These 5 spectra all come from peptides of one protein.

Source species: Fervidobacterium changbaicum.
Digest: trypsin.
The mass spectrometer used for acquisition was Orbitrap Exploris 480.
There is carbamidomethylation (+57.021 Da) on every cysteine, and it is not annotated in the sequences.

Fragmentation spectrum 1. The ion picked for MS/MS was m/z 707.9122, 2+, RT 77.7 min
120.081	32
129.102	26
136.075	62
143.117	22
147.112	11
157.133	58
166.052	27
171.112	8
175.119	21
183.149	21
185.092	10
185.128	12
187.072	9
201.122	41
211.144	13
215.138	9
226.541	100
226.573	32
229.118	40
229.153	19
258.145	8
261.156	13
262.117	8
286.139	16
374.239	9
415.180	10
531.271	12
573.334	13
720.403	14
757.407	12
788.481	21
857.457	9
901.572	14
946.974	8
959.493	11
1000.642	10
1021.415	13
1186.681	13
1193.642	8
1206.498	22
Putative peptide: VEGEVLTTLVLNK 99%
Labelled peaks: 129.102 -> y(1)-H2O | 147.112 -> y(1) | 201.122 -> a(2) | 229.118 -> b(2) | 258.145 -> a(3) | 261.156 -> y(2) | 286.139 -> b(3) | 374.239 -> y(3) | 415.180 -> b(4) | 788.481 -> y(7) | 901.572 -> y(8) | 1000.642 -> y(9)

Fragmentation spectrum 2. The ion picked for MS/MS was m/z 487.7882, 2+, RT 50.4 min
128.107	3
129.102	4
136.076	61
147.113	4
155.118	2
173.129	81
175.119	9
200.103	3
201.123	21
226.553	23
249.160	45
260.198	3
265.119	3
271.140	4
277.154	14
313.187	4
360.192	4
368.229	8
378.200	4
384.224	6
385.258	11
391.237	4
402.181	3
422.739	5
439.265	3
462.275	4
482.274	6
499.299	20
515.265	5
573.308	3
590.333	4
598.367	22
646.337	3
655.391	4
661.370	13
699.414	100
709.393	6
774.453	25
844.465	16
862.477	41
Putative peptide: TVLAQAMIK 99%
Labelled peaks: 129.102 -> y(1)-H2O | 147.113 -> y(1) | 173.129 -> a(2) | 201.123 -> b(2) | 260.198 -> y(2) | 271.140 -> int(AQA) | 313.187 -> int(LAQ) | 384.224 -> int(LAQA) | 391.237 -> y(3) | 402.181 -> int(AQAM) | 462.275 -> y(4) | 573.308 -> y(5)-NH3 | 590.333 -> y(5) | 661.370 -> y(6) | 774.453 -> y(7)

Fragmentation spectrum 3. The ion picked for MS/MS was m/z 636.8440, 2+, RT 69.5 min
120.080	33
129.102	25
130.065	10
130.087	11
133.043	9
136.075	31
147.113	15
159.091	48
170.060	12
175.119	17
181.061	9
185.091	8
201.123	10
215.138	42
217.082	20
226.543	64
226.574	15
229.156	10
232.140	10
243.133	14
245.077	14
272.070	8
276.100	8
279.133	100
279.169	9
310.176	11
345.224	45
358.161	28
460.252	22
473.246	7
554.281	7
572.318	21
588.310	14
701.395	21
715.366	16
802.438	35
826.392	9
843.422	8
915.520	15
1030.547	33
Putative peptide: LEDLTLQDLGR 99%
Labelled peaks: 175.119 -> y(1) | 215.138 -> a(2) | 232.140 -> y(2) | 243.133 -> b(2) | 345.224 -> y(3) | 358.161 -> b(3) | 460.252 -> y(4) | 554.281 -> b(5)-H2O | 588.310 -> y(5) | 701.395 -> y(6) | 802.438 -> y(7) | 915.520 -> y(8) | 1030.547 -> y(9)

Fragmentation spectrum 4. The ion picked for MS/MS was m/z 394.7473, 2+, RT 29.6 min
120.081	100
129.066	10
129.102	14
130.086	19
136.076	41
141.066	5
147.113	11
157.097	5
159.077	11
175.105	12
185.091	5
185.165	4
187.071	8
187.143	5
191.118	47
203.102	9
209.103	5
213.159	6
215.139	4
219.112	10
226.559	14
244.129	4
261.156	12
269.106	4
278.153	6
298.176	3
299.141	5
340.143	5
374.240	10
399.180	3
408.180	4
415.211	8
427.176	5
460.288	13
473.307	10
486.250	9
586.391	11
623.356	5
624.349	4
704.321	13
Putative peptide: TTLVLNK 99%
Labelled peaks: 129.102 -> y(1)-H2O | 130.086 -> y(1)-NH3 | 147.113 -> y(1) | 175.105 -> a(2) | 185.091 -> b(2)-H2O | 203.102 -> b(2) | 244.129 -> y(2)-NH3 | 261.156 -> y(2) | 298.176 -> b(3)-H2O | 374.240 -> y(3) | 473.307 -> y(4) | 586.391 -> y(5)

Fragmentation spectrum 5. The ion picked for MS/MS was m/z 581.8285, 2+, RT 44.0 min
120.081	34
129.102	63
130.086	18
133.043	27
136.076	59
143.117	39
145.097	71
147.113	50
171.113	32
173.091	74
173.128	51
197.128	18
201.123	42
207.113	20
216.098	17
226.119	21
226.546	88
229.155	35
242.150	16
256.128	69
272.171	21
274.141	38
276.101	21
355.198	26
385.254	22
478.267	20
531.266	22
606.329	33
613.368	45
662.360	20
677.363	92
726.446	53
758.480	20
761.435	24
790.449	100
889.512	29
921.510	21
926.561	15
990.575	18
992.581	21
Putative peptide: TATVLAQAM[Oxidation]IK 99%
Labelled peaks: 129.102 -> y(1)-H2O | 130.086 -> y(1)-NH3 | 145.097 -> a(2) | 147.113 -> y(1) | 173.091 -> b(2) | 173.128 -> int(TV-CO) | 201.123 -> int(TV) | 256.128 -> b(3)-H2O | 274.141 -> b(3) | 355.198 -> b(4)-H2O | 478.267 -> y(4) | 606.329 -> y(5) | 613.368 -> y(6)-CH4SO | 677.363 -> y(6) | 726.446 -> y(7)-CH4SO | 790.449 -> y(7) | 889.512 -> y(8) | 926.561 -> y(9)-CH4SO | 990.575 -> y(9)

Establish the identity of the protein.
Chaperonin GroEL (groL, A0ABX5QTC8).

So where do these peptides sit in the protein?
TATVLAQAMIK (90-100), TVLAQAMIK (92-100), VEGEVLTTLVLNK (252-264), TTLVLNK (258-264), LEDLTLQDLGR (307-317).

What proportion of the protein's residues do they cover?
35 of 538 residues, which is 7%.